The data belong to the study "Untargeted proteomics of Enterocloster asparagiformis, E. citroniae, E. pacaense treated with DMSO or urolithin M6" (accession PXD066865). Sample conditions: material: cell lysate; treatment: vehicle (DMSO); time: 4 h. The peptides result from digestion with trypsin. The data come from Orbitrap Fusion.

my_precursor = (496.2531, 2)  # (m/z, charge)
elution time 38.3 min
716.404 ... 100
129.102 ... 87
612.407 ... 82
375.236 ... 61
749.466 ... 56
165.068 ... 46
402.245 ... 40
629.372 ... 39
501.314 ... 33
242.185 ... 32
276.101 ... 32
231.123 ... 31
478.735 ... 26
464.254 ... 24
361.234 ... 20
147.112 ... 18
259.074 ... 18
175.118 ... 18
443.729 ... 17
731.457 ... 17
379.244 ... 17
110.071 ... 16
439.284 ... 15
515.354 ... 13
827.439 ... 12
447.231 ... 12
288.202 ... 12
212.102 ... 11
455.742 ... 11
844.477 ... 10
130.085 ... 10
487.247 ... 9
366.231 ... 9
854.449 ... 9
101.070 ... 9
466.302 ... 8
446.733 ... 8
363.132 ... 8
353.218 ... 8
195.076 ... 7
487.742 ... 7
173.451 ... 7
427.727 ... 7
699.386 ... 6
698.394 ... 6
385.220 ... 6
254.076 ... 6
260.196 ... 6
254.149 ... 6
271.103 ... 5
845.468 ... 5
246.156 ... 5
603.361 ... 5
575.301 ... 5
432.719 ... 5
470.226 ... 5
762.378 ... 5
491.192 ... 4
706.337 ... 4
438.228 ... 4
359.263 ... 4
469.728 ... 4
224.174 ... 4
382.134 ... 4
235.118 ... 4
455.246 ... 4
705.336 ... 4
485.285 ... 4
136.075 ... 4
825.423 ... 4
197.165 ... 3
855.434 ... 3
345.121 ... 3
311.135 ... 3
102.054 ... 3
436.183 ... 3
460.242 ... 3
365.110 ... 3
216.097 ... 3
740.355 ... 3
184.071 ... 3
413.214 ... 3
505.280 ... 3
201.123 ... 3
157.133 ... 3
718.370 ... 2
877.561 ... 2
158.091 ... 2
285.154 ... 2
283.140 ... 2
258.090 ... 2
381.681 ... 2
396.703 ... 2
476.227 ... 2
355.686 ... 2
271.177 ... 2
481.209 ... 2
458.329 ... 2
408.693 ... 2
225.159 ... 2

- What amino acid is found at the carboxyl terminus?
  R = arginine.

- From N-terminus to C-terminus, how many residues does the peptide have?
  8 residues.

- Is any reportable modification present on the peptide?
  Yes, modified as follows: oxidation on M1.

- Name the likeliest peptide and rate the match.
  M(ox)QSQVNLR [almost certain]

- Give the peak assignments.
  716.40 (y6); 402.25 (y3); 629.37 (y5); 501.31 (y4); 276.10 (b2); 464.25 (parent-CH4SO(2+)); 259.07 (b2-NH3); 175.12 (y1); 827.44 (y7-NH3); 288.20 (y2); 212.10 (b2-CH4SO); 487.25 (parent-H2O(2+)); 101.07 (immonium Q); 363.13 (b3); 487.74 (parent-NH3(2+)); 699.39 (y6-NH3); 698.39 (y6-H2O); 385.22 (y3-NH3); 491.19 (b4); 345.12 (b3-H2O); 158.09 (y1-NH3); 258.09 (b2-H2O); 271.18 (y2-NH3)
Probably co-isolated: IKHPGVVLK/2 at m/z 495.83, with 147.11 (y1); 242.19 (b2); 260.20 (y2); 359.26 (y3); 379.24 (b3); 458.33 (y4); 515.35 (y5); 612.41 (y6); 731.46 (b7); 749.47 (y7); 877.56 (y8)